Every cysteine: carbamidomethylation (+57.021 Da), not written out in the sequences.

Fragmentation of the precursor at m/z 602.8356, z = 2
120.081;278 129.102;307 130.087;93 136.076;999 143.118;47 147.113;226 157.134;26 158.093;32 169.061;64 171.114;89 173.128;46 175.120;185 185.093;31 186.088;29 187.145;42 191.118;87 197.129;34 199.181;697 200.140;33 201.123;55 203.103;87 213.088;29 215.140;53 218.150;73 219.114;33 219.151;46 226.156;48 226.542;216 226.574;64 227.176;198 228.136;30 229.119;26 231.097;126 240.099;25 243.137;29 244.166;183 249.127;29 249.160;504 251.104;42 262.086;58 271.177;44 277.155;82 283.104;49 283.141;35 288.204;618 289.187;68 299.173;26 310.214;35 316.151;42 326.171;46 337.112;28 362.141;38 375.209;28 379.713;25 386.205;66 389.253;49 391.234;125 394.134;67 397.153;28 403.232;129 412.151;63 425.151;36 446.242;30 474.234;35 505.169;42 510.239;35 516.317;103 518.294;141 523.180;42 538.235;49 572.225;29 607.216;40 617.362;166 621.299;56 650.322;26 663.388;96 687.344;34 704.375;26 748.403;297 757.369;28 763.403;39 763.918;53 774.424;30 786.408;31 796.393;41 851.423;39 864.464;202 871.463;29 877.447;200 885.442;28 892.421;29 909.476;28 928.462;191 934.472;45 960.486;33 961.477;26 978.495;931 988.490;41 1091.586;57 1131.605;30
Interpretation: LITEMVETIR (99%)
PTMs: none; Elemental formula: C52H93N13O17S; Monoisotopic mass: 1203.6533 Da; Precursor error: +2.8 ppm; Explained intensity: 36%; Cleavages seen: 9 of 9; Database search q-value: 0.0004; Species: Fervidobacterium pennivorans; Neutral mass: 1203.657 Da; Order not shown by the fragments: none
Ions assigned:
ion	m/z
y1	175.12
y2	288.20
y3	389.25
y4	518.29
y5	617.36
y6	748.40
y7	877.45
y8	978.50
y9	1091.59
b2	227.18
y1-NH3	158.09
y2-NH3	271.18
y8-H2O	960.49
y8-NH3	961.48
b3-H2O	310.21
a2	199.18
int(TEM)	362.14
Probably mixed in: KRGESEVIIEEFMIK (3+), giving y1 147.11, b6 687.34, b7 786.41, y6 796.39, y7 909.48

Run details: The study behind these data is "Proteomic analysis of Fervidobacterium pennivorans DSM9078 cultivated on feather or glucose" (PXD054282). The biological material was derived from Fervidobacterium pennivorans DSM 9078. Recorded for this sample: strain: DSM 9078; genome: CP003260. Protease used: trypsin. The measurements were made on Orbitrap Exploris 480.